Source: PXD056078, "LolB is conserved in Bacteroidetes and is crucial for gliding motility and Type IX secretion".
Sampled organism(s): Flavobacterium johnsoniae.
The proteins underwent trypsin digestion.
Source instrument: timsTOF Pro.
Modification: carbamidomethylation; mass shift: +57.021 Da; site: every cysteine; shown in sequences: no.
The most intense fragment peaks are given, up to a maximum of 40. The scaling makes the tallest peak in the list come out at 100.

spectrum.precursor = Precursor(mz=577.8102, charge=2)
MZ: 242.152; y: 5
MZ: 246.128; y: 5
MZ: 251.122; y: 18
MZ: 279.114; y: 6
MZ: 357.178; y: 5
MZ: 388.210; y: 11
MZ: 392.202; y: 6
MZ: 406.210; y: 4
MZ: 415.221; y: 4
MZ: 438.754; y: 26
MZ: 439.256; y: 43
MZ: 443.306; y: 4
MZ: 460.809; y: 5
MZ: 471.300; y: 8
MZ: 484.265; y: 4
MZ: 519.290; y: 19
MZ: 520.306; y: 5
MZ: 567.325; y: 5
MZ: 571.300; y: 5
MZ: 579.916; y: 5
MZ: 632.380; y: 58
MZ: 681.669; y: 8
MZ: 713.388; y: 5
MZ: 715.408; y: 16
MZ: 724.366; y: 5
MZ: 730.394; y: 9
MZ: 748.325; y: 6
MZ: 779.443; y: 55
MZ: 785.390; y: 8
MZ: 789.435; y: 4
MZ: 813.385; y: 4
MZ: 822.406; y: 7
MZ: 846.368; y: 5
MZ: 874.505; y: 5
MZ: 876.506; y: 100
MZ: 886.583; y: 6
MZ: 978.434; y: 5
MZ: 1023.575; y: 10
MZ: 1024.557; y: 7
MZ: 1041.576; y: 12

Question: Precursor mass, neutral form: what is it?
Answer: Neutral mass: 1153.606 Da; formula: (m/z − 1.00728) × 2.

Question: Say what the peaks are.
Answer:
876.506: y7
632.380: y5
779.443: y6
438.754: y7++
519.290: y4
251.122: a2
1023.575: y8
730.394: internal PFIIQM
279.114: b2
406.210: y3

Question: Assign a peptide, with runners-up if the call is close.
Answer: MFPFIIQMK
Probability correct: 0.99
Next best: n/a

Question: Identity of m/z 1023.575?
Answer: Assignment for m/z 1023.575: y8, i.e. the last 8 residues (FPFIIQMK), charge 1+.

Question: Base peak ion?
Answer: The m/z 876.506 peak is y7, meaning the last 7 residues (PFIIQMK), charge 1+.

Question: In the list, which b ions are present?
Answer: b2.

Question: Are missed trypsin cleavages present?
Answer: No missed sites.